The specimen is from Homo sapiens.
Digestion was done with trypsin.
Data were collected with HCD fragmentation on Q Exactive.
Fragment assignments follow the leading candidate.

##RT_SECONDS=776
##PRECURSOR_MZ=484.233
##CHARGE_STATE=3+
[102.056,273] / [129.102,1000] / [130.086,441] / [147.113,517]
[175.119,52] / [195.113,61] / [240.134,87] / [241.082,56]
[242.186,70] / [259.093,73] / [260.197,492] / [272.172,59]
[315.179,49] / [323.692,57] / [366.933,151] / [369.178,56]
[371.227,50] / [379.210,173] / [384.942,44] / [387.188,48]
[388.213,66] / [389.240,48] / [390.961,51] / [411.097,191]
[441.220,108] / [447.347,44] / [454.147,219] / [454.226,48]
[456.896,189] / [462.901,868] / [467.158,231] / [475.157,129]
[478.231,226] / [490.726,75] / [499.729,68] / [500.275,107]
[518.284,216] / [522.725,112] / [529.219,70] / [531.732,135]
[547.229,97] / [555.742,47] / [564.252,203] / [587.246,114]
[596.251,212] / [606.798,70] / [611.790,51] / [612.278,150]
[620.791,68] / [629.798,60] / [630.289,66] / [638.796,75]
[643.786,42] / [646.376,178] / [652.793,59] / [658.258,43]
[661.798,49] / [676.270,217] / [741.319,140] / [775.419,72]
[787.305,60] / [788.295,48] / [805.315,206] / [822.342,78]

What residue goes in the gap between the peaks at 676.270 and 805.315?
Taking the difference yields 129.045, in agreement with glutamate (E), residue mass 129.043.

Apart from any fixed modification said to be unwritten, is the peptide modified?
Yes - oxidation on M3.

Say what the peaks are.
147.113: y1+, 260.197: y2+, 389.240: y3+, 518.284: y4+, 646.376: y5+, 323.692: y5++, 775.419: y6+, 388.213: y6++, 441.220: y10+++, 547.229: b4+, 676.270: b5+, 805.315: b6+, 531.732: b8++, 596.251: b9++, 652.793: b10++, 129.102: y1-H2O+, 130.086: y1-NH3+, 242.186: y2-H2O+, 371.227: y3-H2O+, 500.275: y4-H2O+, 315.179: y5-NH3++, 379.210: y6-H2O++, 529.219: b4-H2O+, 612.278: b5-CH4SO+, 658.258: b5-H2O+, 741.319: b6-CH4SO+, 787.305: b6-H2O+, 788.295: b6-NH3+, 522.725: b8-H2O++, 587.246: b9-H2O++, 643.786: b10-H2O++, 102.056: a1+, 462.901: precursor-CH4SO+++, 478.231: precursor-H2O+++, 241.082: internal EE-H2O, 259.093: internal EE, 369.178: internal EEK-H2O, 387.188: internal EEK

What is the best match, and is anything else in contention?
ERM[Oxidation]NEEKEELK (high)